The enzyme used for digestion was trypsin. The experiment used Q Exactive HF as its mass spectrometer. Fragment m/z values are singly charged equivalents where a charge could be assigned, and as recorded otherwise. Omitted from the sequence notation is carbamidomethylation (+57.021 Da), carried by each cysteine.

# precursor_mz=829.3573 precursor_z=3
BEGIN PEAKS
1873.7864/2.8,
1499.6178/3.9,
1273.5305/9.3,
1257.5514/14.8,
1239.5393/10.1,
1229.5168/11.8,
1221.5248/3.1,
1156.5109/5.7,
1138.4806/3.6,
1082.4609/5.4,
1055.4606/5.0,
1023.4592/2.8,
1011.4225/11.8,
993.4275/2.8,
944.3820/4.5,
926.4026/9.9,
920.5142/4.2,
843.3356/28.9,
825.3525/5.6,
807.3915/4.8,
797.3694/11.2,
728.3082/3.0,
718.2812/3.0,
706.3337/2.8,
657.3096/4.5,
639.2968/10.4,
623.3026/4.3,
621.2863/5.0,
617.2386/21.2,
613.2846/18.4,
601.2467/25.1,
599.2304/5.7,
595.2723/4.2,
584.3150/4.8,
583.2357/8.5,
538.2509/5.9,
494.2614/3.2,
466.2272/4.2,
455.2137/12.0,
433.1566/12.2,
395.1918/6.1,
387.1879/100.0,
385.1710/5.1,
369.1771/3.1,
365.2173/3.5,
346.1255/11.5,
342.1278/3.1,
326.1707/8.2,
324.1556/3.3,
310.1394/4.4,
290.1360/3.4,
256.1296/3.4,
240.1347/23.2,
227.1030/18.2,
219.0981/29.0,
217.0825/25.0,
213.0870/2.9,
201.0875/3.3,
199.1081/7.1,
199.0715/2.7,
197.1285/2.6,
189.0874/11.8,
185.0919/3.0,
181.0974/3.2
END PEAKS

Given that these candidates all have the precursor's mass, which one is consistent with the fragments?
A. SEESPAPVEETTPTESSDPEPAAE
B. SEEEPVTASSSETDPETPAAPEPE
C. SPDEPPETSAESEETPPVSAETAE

SEESPAPVEETTPTESSDPEPAAE, listed as A.

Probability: 99%
Matched peaks: 181.10 [internal-TP-H2O], 185.09 [internal-SP], 189.09 [a2], 197.13 [internal-PV], 199.07 [b2-H2O], 199.11 [internal-TP], 201.09 [y2-H2O], 213.09 [internal-DP], 217.08 [b2], 219.10 [y2], 227.10 [internal-PE], 240.13 [internal-PAA], 256.13 [internal-SPA], 290.14 [y3], 324.16 [internal-PEP], 326.17 [internal-PVE], 342.13 [internal-DPE], 346.13 [b3], 365.22 [internal-PAPV], 369.18 [y4-H2O], 385.17 [internal-ESPA], 387.19 [y4], 395.19 [internal-PEPA], 433.16 [b4], 455.21 [internal-PVEE], 466.23 [internal-PEPAA], 494.26 [internal-PAPVE], 583.24 [b6-H2O], 595.27 [y6-H2O], 601.25 [b6], 613.28 [y6], 617.24 [internal-PTESSD], 623.30 [internal-PAPVEE], 657.31 [internal-PVEETT], 728.31 [y7], 797.37 [b8], 926.40 [b9], 1055.46 [b10], 1138.48 [b11-H2O], 1156.51 [b11], 1229.52 [y12], 1239.54 [b12-H2O], 1257.55 [b12], 1873.79 [b18]